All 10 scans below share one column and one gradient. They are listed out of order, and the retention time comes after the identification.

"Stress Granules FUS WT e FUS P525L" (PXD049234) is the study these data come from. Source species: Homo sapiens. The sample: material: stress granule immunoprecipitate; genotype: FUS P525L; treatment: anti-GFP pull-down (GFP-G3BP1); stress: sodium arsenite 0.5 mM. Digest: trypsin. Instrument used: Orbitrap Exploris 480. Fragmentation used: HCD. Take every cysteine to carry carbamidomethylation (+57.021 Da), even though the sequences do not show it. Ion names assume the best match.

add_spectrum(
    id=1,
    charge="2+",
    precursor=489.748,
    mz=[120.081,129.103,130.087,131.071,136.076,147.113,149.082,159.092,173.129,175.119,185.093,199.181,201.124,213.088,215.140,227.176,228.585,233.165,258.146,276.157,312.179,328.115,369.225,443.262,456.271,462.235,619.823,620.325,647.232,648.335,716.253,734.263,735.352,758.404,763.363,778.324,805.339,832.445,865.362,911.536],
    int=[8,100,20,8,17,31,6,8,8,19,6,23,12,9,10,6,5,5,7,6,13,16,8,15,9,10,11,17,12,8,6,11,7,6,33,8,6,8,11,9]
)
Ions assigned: y1 +K (147.113), y2 +E (276.157), y3 +W (462.235), y5 +SV (648.335), y6 +D (763.363), y1-H2O (129.103), y1-NH3 (130.087), y2-H2O (258.146), imm. W (159.092)
Assignment: SKDSVWEK (high)
Recorded at 15.5 min

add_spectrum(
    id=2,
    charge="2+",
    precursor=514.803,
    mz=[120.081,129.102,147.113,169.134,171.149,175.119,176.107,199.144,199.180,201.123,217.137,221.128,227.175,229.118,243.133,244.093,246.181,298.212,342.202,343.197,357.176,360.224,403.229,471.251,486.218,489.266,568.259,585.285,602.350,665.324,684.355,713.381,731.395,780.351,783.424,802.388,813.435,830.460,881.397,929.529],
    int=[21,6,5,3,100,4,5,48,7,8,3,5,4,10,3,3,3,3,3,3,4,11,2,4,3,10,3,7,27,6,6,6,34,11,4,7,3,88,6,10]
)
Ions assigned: y1 +K (147.113), y2 +V (246.181), y3 +N (360.224), y4 +E (489.266), y5 +L (602.350), y6 +E (731.395), y7 +V (830.460), y8 +V (929.529), b2 +VV (199.144), b3 +V (298.212), b7 (783.424), y1-H2O (129.102), y3-NH3 (343.197), y4-H2O (471.251), y6-H2O (713.381), y7-NH3 (813.435), a2 (171.149), internal VE-CO (201.123), internal VE (229.118), internal EL (243.133), internal EN (244.093), internal VEL (342.202), internal LEN (357.176), internal ELEN (486.218)
Assignment: VVVELENVK (high)
Recorded at 23.6 min

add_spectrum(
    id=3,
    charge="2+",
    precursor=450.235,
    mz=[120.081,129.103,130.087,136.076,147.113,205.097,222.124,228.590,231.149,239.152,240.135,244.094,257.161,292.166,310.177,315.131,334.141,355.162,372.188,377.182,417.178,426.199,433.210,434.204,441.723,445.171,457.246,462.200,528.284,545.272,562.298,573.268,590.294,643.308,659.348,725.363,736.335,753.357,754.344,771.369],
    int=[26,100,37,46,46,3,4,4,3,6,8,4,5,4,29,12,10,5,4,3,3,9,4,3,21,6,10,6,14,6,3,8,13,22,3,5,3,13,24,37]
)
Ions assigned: y1 +K (147.113), y2 +Y (310.177), y3 +F (457.246), y4 +A (528.284), y5 +D (643.308), y6 +Q (771.369), b2 +KQ (257.161), b3 +D (372.188), b5 +AF (590.294), b6 +Y (753.357), b6 2+ (377.182), y1-H2O (129.103), y1-NH3 (130.087), y2-H2O (292.166), y6-NH3 (754.344), b2-H2O (239.152), b2-NH3 (240.135), b3-NH3 (355.162), b4-NH3 (426.199), b5-NH3 (573.268), b6-NH3 (736.335), a5 (562.298), a6 (725.363), precursor-NH3 2+ (441.723), internal QD (244.094), internal QDA (315.131), internal DAF (334.141), internal QDAF (462.200), imm. F (120.081), imm. Y (136.076)
Assignment: KQDAFYK (high)
Recorded at 15.0 min

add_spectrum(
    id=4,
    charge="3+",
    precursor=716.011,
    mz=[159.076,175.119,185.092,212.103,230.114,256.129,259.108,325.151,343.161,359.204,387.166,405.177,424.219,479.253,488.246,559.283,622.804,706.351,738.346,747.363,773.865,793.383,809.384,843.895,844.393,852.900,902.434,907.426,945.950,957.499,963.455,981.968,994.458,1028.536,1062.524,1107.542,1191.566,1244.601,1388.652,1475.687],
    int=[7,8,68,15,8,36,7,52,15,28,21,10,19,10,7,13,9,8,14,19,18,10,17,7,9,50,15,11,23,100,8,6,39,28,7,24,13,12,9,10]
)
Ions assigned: y1 +R (175.119), y3 +PS (359.204), y4 +E (488.246), y5 +A (559.283), y6 +F (706.351), y7 +S (793.383), y8 +N (907.426), y9 +S (994.458), y10 +L (1107.542), y11 +H (1244.601), y11 2+ (622.804), y13 +GS (1388.652), y14 +S (1475.687), y14 2+ (738.346), y15 2+ +A (773.865), y16 2+ +A (809.384), y17 2+ +S (852.900), y19 2+ +SV (945.950), b2 +[Acetyl]-AA (185.092), b3 +A (256.129), b4 +S (343.161), y17-H2O 2+ (843.895), y17-NH3 2+ (844.393), b4-H2O (325.151), b5-H2O (424.219), internal AS (159.076), internal AAS-H2O (212.103), internal AAS (230.114)
Assignment: [Acetyl]-AAASVSAASGSHLSNSFAEPSR (high)
Likely co-fragmented peptide: EFQAPIGSEEGLR (2+), giving b3 (405.177), y7 (747.363), y9 (957.499), y10 (1028.536)
Recorded at 26.3 min

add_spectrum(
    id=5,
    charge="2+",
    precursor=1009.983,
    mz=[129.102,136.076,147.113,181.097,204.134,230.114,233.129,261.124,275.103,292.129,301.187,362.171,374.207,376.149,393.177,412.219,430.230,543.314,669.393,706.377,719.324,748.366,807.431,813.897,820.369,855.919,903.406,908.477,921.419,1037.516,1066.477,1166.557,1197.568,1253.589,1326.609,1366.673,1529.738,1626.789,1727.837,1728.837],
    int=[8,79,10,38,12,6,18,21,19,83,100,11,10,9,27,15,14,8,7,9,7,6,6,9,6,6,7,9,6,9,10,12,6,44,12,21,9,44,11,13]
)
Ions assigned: y1 +K (147.113), y2 +G (204.134), y3 +P (301.187), y4 +E (430.230), y5 +L (543.314), y6 +Y (706.377), y7 +T (807.431), y8 +T (908.477), y9 +E (1037.516), y10 +E (1166.557), y11 +S (1253.589), y12 +L (1366.673), y13 +Y (1529.738), y14 +P (1626.789), y14 2+ (813.897), y15 +T (1727.837), b2 +YQ (292.129), b3 +T (393.177), y1-H2O (129.102), y4-H2O (412.219), b2-NH3 (275.103), b3-NH3 (376.149), b6-H2O (748.366), internal QT (230.114), internal PY-CO (233.129), internal PY (261.124), internal TPY (362.171), internal PYL (374.207), internal PYLSEE (719.324), imm. Y (136.076), y15 M+1 (1728.837)
Assignment: YQTPYLSEETTYLEPGK (high)
Recorded at 31.1 min

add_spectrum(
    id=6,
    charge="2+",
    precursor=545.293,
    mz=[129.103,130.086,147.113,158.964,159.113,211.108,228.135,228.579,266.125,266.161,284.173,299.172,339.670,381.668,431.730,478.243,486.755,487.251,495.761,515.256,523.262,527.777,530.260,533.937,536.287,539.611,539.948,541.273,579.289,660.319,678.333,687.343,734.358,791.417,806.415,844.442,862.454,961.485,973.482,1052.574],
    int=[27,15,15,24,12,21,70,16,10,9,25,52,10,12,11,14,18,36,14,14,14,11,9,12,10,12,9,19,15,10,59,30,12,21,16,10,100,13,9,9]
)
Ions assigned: y1 +K (147.113), y2 +H (284.173), y4 +QE (541.273), y5 +H (678.333), y5 2+ (339.670), y6 +I (791.417), y7 +A (862.454), y7 2+ (431.730), y8 2+ +Q (495.761), b2 +VQ (228.135), b3 +A (299.172), b7 (806.415), y1-H2O (129.103), y1-NH3 (130.086), y2-H2O (266.161), y4-H2O (523.262), y5-H2O (660.319), y7-H2O (844.442), y8-NH3 (973.482), y8-H2O 2+ (486.755), y8-NH3 2+ (487.251), b2-NH3 (211.108), precursor-H2O 2+ (536.287), internal HQ (266.125)
Assignment: VQAIHQEHK (high)
Recorded at 12.5 min

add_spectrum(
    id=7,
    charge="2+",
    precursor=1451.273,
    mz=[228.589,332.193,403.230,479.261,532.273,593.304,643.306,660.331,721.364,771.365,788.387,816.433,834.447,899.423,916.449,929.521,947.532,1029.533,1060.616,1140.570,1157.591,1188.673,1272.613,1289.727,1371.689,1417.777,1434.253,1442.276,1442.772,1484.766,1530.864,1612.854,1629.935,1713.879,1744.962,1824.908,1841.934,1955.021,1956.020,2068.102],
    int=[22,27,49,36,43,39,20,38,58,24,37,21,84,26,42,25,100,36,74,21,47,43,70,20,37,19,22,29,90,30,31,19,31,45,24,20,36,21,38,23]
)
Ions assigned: y3 +QGK (332.193), y4 +A (403.230), y5 +E (532.273), y6 +Q (660.331), y7 +Q (788.387), y8 +Q (916.449), y9 +L (1029.533), y10 +Q (1157.591), y11 +D (1272.613), y12 +V (1371.689), y13 +L (1484.766), y15 +TQ (1713.879), y16 +Q (1841.934), y17 +L (1955.021), y18 +L (2068.102), b4 (479.261), b5 +N (593.304), b6 +Q (721.364), b7 +L (834.447), b8 +L (947.532), b9 +L (1060.616), b10 +Q (1188.673), b11 +T (1289.727), b12 +Q (1417.777), b13 +L (1530.864), b14 +V (1629.935), b15 +D (1744.962), y6-NH3 (643.306), y7-NH3 (771.365), y8-NH3 (899.423), y10-NH3 (1140.570), y16-NH3 (1824.908), b7-H2O (816.433), b8-H2O (929.521), precursor-H2O 2+ (1442.276), precursor-NH3 2+ (1442.772), y17 M+1 (1956.020)
Assignment: EVLHNQLLLQTQLVDQLQQQEAQGK (high)
Recorded at 35.3 min

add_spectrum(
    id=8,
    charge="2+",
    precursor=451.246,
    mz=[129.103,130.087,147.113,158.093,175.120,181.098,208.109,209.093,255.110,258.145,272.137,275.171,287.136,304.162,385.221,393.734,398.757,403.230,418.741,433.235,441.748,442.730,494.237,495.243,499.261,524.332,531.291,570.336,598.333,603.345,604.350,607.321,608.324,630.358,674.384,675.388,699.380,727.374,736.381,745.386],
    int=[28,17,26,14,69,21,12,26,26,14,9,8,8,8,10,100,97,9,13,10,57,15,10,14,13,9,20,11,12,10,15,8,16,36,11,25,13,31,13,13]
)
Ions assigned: y1 +R (175.120), y2 +E (304.162), y3 +V (403.230), y4 +Q (531.291), y5 +V (630.358), y6 2+ +R (393.734), b2 +DR (272.137), b4 +VQ (499.261), b5 +V (598.333), b6 +E (727.374), y1-NH3 (158.093), y2-NH3 (287.136), y3-H2O (385.221), b2-NH3 (255.110), a5 (570.336), a6 (699.380), precursor-NH3 2+ (442.730)
Assignment: DRVQVER (high)
Recorded at 13.6 min

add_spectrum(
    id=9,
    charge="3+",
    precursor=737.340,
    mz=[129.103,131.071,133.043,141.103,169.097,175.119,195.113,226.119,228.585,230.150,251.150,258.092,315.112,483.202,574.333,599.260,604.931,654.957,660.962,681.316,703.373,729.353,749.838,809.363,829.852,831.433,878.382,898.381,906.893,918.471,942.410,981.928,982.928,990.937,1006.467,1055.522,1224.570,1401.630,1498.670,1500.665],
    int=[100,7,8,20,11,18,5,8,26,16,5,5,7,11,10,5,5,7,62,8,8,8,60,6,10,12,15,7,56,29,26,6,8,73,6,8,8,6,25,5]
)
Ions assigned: y1 +R (175.119), y5 (574.333), y6 +E (703.373), y7 +Q (831.433), y8 +S (918.471), y9 +H (1055.522), y12 +GCE (1401.630), y13 +P (1498.670), y13 2+ (749.838), y14 2+ +C (829.852), y15 2+ +P (878.382), y16 2+ +G (906.893), y17 2+ +A (942.410), y18 2+ +P (990.937), y18 3+ (660.962), b2 +TK (230.150), y16-NH3 2+ (898.381), y18-H2O 2+ (981.928), internal PA-CO (141.103), internal PA (169.097), internal PAG (226.119), internal PC (258.092), internal GPC (315.112), internal PAGPC (483.202), imm. C(cam) (133.043)
Assignment: TKPAGPCPGCEHSQESAQLR (high)
Recorded at 15.8 min

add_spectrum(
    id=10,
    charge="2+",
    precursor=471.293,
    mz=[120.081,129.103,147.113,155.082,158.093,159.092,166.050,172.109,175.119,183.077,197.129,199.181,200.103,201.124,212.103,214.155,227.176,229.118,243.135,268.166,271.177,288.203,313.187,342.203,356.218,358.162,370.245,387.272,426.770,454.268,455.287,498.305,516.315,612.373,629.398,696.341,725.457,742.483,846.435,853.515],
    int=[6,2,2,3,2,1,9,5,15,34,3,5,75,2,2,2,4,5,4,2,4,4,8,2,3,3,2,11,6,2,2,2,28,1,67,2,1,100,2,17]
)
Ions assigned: y1 +R (175.119), y2 +L (288.203), y3 +V (387.272), y4 +E (516.315), y5 +L (629.398), y6 +I (742.483), b2 +AQ (200.103), b3 +I (313.187), y1-NH3 (158.093), y2-NH3 (271.177), y3-NH3 (370.245), y4-H2O (498.305), y5-NH3 (612.373), y6-NH3 (725.457), y7-NH3 (853.515), y7-H2O 2+ (426.770), b2-NH3 (183.077), a2 (172.109), internal IL-CO (199.181), internal EV-CO (201.124), internal IL (227.176), internal EV (229.118), internal LE (243.135), internal LEV (342.203), internal ILE (356.218), internal ILEV (455.287)
Assignment: AQILEVLR (high)
Recorded at 28.2 min